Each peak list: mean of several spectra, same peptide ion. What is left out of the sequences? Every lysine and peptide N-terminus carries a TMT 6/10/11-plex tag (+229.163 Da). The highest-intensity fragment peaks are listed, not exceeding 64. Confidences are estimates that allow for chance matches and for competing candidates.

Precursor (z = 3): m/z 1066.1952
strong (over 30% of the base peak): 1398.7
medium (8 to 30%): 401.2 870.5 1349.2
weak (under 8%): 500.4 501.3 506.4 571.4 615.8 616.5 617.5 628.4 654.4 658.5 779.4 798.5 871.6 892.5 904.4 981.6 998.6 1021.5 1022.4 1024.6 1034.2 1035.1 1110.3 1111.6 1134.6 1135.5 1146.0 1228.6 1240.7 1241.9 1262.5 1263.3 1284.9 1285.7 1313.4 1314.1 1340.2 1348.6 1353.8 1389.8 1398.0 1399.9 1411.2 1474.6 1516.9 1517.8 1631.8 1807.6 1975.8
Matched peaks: y3 +PER (401.2), y4 +V (500.4), y13 (1389.8), b2 +YI (506.4), b19++ (1228.6), b21++ +LG (1314.1), b22++ +A (1349.2), b23++ +V (1398.7), y8-H2O (870.5), a8 (1111.6), y4 isotope (501.3), y8-H2O isotope (871.6)
Plausible peptides: {"YIPSNTFSYYDQVLDTTAM[Oxidation]LGAVPER": "60%"}

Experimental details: Sample origin: Zea mays. Precursor fragmentation: CID. Fragment m/z values are accurate only to about 0.5.